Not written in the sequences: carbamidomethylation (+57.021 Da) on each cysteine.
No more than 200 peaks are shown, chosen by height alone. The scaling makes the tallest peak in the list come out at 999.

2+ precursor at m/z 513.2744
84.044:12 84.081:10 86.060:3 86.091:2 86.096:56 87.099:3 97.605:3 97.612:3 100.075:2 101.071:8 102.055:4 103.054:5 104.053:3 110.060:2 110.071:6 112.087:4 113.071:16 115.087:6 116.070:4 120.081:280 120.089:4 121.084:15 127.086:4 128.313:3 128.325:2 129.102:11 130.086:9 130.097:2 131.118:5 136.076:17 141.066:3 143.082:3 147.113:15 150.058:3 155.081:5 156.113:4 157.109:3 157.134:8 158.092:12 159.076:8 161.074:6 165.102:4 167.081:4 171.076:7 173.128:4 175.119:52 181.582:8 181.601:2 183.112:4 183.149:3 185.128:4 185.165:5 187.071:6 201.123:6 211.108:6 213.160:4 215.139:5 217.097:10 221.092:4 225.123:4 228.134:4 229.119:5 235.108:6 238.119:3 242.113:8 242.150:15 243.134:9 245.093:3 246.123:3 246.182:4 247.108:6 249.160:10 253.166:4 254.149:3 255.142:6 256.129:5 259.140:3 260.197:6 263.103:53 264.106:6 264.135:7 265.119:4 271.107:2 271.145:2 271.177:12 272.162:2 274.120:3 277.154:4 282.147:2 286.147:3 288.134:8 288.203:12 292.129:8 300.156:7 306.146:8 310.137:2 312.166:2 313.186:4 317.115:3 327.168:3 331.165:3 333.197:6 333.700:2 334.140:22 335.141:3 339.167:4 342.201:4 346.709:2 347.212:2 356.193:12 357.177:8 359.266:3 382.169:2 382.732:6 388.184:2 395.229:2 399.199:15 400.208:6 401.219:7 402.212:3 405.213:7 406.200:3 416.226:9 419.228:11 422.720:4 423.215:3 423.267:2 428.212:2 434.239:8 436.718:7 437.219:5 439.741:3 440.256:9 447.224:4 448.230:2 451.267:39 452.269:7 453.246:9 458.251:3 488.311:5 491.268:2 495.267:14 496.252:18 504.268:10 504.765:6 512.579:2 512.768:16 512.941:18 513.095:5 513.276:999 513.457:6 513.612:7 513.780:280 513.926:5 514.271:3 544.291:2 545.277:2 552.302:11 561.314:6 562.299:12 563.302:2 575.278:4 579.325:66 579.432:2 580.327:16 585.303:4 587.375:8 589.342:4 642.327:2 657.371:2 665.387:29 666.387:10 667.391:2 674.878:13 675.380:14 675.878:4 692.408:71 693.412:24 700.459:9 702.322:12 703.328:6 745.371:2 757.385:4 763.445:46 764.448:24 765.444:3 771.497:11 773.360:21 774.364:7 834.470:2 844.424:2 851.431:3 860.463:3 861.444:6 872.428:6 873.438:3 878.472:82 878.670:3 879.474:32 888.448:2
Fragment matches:
175.119	y1 +R
288.203	y2 +L
451.267	y3 +Y
579.325	y4 +Q
692.408	y5 +L
346.709	y5^2
763.445	y6 +A
878.472	y7 +N[Deamidated]
439.741	y7^2
263.103	b2 +FN[Deamidated]
334.140	b3 +A
447.224	b4 +L
575.278	b5 +Q
851.431	b7 +YL
157.109	y1-H2O
158.092	y1-NH3
271.177	y2-NH3
434.239	y3-NH3
561.314	y4-H2O
562.299	y4-NH3
675.380	y5-NH3
861.444	y7-NH3
245.093	b2-H2O
317.115	b3-NH3
235.108	a2
306.146	a3
419.228	a4
504.268	prec-H2O^2
513.276	prec^2
157.134	internal-AL-CO
159.076	internal-N[Deamidated]A-CO
185.128	internal-AL
187.071	internal-N[Deamidated]A
242.150	internal-LQ
249.160	internal-YL-CO
264.135	internal-QY-CO
277.154	internal-YL
292.129	internal-QY
300.156	internal-N[Deamidated]AL
313.186	internal-ALQ
405.213	internal-LQY
428.212	internal-N[Deamidated]ALQ
84.044	imm. Q-NH3
86.096	imm. L/I
101.071	imm. Q
112.087	imm. R-NH3
120.081	imm. F
136.076	imm. Y
87.099	imm. L/I M+1
121.084	imm. F M+1
264.106	b2 M+1
335.141	b3 M+1
448.230	b4 M+1
452.269	y3 M+1
504.765	prec-H2O^2 M+1
513.780	prec^2 M+1
563.302	y4-NH3 M+1
580.327	y4 M+1
693.412	y5 M+1
764.448	y6 M+1
765.444	y6 M+2
879.474	y7 M+1
Top candidate: FN[Deamidated]ALQYLR (confidence 99%)
Theoretical neutral mass: 1024.5342 Da; Share of listed intensity explained: 76%; Cleavages seen: 7 of 7; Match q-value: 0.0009; Source protein: Lumican (LUM, P51884); Taxon: Homo sapiens; Measured neutral mass: 1024.534 Da; Stretches of unproven order: none

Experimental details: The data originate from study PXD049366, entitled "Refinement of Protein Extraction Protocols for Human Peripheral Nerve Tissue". Origin (species): Homo sapiens. Recorded for this sample: material: sural nerve tissue, fresh frozen; extract: 8 M urea, Bioruptor sonication. Protease used: trypsin. Acquisition details: instrument Orbitrap Eclipse, fragmentation HCD.